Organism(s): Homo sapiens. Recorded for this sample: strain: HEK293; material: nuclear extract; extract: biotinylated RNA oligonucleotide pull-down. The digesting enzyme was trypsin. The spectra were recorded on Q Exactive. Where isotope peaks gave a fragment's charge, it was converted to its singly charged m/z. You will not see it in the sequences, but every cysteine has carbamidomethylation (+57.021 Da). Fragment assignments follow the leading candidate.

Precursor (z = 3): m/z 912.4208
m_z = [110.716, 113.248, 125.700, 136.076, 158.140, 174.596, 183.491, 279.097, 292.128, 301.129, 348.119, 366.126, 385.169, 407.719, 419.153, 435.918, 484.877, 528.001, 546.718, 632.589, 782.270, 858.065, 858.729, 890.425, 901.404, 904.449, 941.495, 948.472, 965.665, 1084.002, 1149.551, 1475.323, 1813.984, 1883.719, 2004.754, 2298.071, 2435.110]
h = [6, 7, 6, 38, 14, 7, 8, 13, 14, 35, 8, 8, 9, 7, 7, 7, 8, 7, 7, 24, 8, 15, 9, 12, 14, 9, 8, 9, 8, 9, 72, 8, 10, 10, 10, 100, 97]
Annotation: 2298.071: y19, 1149.551: y19(2+), 2435.110: y20, 301.129: b2, 292.128: b4-H2O(2+), 136.076: immonium Y
Likeliest peptide: HYHYCHGNALSHAFCLHQDVLR
Estimated probability: 0.60
Neutral mass: 2734.241 Da